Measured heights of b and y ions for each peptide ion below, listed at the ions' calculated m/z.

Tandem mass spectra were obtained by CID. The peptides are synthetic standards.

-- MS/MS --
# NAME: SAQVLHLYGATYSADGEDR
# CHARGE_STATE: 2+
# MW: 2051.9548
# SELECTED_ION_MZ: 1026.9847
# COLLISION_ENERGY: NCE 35
ProductMz, Rel. Int., ion
290.146, 1, y2
386.203, 3, b4
419.188, 1, y3
476.210, 16, y4
485.261, 1, b9²⁺
499.287, 3, b5
507.212, 1, y9²⁺
571.241, 100, y11²⁺
571.304, 100, b11²⁺
591.237, 5, y5
636.346, 12, b6
652.773, 1, y12²⁺
662.274, 5, y6
696.351, 1, b13²⁺
709.315, 1, y13²⁺
749.306, 31, y7
749.430, 31, b7
777.845, 6, y14²⁺
789.383, 1, b15²⁺
834.387, 5, y15²⁺
882.415, 1, b17²⁺
912.369, 28, y8
912.494, 28, b8
939.929, 6, b18²⁺
947.950, 2, y17²⁺
969.515, 6, b9
983.469, 2, y18²⁺
1013.417, 11, y9
1040.552, 6, b10
1084.454, 7, y10
1141.476, 35, y11
1141.600, 35, b11
1304.539, 42, y12
1304.663, 42, b12
1391.695, 2, b13
1417.623, 23, y13
1462.733, 1, b14
1554.682, 19, y14
1577.759, 13, b15
1634.781, 1, b16
1667.766, 5, y15
1763.823, 2, b17
1766.834, 1, y16
1878.850, 3, b18

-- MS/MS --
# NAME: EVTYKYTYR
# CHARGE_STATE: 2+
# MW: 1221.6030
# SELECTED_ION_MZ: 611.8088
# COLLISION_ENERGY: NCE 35
ProductMz, Rel. Int., ion
175.119, 2, y1
229.118, 5, b2
311.166, 1, b5²⁺
330.166, 5, b3
338.182, 6, y2
365.698, 9, y5²⁺
439.230, 24, y3
447.229, 13, y6²⁺
493.229, 1, b4
497.753, 100, y7²⁺
547.287, 32, y8²⁺
621.324, 1, b5
730.388, 51, y5
784.388, 4, b6
885.435, 2, b7
893.452, 30, y6
994.499, 29, y7
1048.499, 2, b8

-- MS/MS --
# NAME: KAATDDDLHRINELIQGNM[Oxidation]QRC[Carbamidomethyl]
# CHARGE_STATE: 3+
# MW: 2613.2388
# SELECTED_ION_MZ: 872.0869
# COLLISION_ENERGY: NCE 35
ProductMz, Rel. Int., ion
271.176, 2, b3
335.150, 3, y2
359.156, 2, b7²⁺
362.647, 1, y5²⁺
372.224, 2, b4
391.158, 2, y6²⁺
455.187, 4, y7²⁺
463.208, 6, y3
484.228, 2, b9²⁺
487.251, 12, b5
511.729, 4, y8²⁺
562.278, 10, b10²⁺
568.271, 5, y9²⁺
602.278, 19, b6
610.244, 9, y4
618.820, 7, b11²⁺
675.842, 11, b12²⁺
689.814, 4, y11²⁺
717.305, 59, b7
724.286, 14, y5
740.363, 38, b13²⁺
746.356, 6, y12²⁺
781.308, 49, y6
796.905, 66, b14²⁺
824.406, 33, y13²⁺
830.389, 45, b8
853.447, 94, b15²⁺
909.367, 70, y7
917.476, 100, b16²⁺
945.987, 8, b17²⁺
949.478, 86, y15²⁺
967.448, 15, b9
1003.008, 8, b18²⁺
1006.991, 61, y16²⁺
1022.451, 25, y8
1064.505, 70, y17²⁺
1076.526, 9, b19²⁺
1122.018, 38, y18²⁺
1123.549, 23, b10
1135.535, 22, y9
1140.556, 36, b20²⁺
1172.542, 46, y19²⁺
1208.061, 68, y20²⁺
1218.606, 14, b21²⁺
1236.633, 4, b11
1243.579, 73, y21²⁺
1264.577, 5, y10
1350.676, 3, b12
1378.620, 6, y11
1479.719, 2, b13
1491.704, 2, y12
1592.803, 1, b14
1647.805, 1, y13
1705.887, 1, b15
1784.864, 1, y14

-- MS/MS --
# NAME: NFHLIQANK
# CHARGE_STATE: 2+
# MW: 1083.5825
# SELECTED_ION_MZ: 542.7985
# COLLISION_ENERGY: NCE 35
ProductMz, Rel. Int., ion
261.156, 4, y2
262.119, 4, b2
287.171, 1, y5²⁺
313.176, 1, b5²⁺
332.193, 6, y3
377.206, 1, b6²⁺
399.178, 14, b3
412.243, 100, y7²⁺
412.724, 100, b7²⁺
460.251, 11, y4
485.777, 18, y8²⁺
512.262, 15, b4
573.336, 22, y5
625.346, 17, b5
686.420, 29, y6
753.404, 8, b6
823.478, 28, y7
824.441, 14, b7
938.484, 11, b8
970.547, 1, y8

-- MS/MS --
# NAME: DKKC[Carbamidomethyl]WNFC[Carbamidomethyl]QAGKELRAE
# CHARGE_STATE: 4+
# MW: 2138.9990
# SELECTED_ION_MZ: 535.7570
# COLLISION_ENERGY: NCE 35
ProductMz, Rel. Int., ion
178.090, 1, b4³⁺
188.103, 1, y3²⁺
219.098, 1, y2
240.116, 1, b5³⁺
244.129, 4, b2
249.145, 1, y6³⁺
268.152, 1, y7³⁺
278.131, 1, b6³⁺
291.831, 1, y8³⁺
309.166, 1, y5²⁺
327.153, 1, b7³⁺
334.517, 1, y9³⁺
359.671, 6, b5²⁺
372.224, 4, b3
373.214, 5, y6²⁺
375.199, 4, y3
387.861, 4, y10³⁺
401.725, 8, y7²⁺
423.183, 2, b9³⁺
436.884, 16, y11³⁺
437.243, 16, y8²⁺
465.869, 3, b11³⁺
474.898, 7, y12³⁺
488.283, 25, y4
490.226, 9, b7²⁺
501.272, 12, y9²⁺
508.568, 18, b12³⁺
551.582, 4, b13³⁺
570.242, 7, b8²⁺
581.288, 64, y10²⁺
589.276, 9, b14³⁺
590.268, 11, y14³⁺
617.325, 34, y5
632.966, 15, y15³⁺
634.271, 9, b9²⁺
654.822, 100, y11²⁺
664.989, 8, b16³⁺
669.790, 3, b10²⁺
675.665, 3, y16³⁺
698.300, 7, b11²⁺
711.843, 48, y12²⁺
718.334, 5, b5
745.420, 4, y6
762.348, 5, b12²⁺
802.442, 9, y7
804.883, 5, y13²⁺
826.869, 2, b13²⁺
832.377, 2, b6
873.479, 5, y8
883.411, 1, b14²⁺
884.898, 10, y14²⁺
948.946, 1, y15²⁺
961.462, 1, b15²⁺
979.445, 1, b7
996.980, 1, b16²⁺
1001.537, 1, y9
1139.476, 1, b8
1161.568, 1, y10
1267.535, 1, b9
1308.636, 1, y11

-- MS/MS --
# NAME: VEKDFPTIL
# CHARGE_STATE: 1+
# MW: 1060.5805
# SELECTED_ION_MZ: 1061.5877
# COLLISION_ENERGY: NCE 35
ProductMz, Rel. Int., ion
346.234, 1, y3
357.213, 2, b3
443.286, 15, y4
472.240, 2, b4
590.355, 10, y5
619.309, 34, b5
705.382, 1, y6
716.361, 3, b6
817.409, 5, b7
833.477, 17, y7
930.493, 100, b8
962.519, 1, y8